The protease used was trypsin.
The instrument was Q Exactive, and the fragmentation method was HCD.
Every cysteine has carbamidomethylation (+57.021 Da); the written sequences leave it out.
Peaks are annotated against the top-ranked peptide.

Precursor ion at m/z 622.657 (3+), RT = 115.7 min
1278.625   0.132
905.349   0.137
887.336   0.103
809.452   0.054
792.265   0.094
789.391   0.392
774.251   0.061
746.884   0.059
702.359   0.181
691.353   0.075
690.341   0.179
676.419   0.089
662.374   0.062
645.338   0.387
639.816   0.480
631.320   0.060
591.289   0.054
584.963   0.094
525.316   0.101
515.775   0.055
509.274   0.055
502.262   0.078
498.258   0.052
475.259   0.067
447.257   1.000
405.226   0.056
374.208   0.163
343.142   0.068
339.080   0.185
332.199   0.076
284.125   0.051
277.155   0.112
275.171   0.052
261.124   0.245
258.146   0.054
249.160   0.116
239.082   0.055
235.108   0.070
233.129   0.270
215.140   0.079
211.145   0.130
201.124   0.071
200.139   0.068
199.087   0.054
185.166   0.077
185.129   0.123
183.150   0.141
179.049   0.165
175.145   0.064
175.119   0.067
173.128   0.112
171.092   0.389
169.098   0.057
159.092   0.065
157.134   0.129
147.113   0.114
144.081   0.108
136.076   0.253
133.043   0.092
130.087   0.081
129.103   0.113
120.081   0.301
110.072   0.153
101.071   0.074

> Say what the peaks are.
y1 = 147.11 | y2 = 275.17 | y4 = 525.32 | y5 = 662.37 | y6 2+ = 405.23 | y8 2+ = 498.26 | y10 2+ = 591.29 | y11 = 1278.63 | y11 2+ = 639.82 | y12 2+ = 690.34 | y13 2+ = 746.88 | y15 3+ = 584.96 | b2 = 211.15 | b3 = 374.21 | y1-H2O = 129.10 | y1-NH3 = 130.09 | y2-NH3 = 258.15 | a2 = 183.15 | int PAD = 284.13 | int PYLT = 475.26 | immonium Q = 101.07 | immonium H = 110.07 | immonium F = 120.08 | immonium Y = 136.08

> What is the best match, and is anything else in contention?
LPYLTPADADFHHLQK (99%)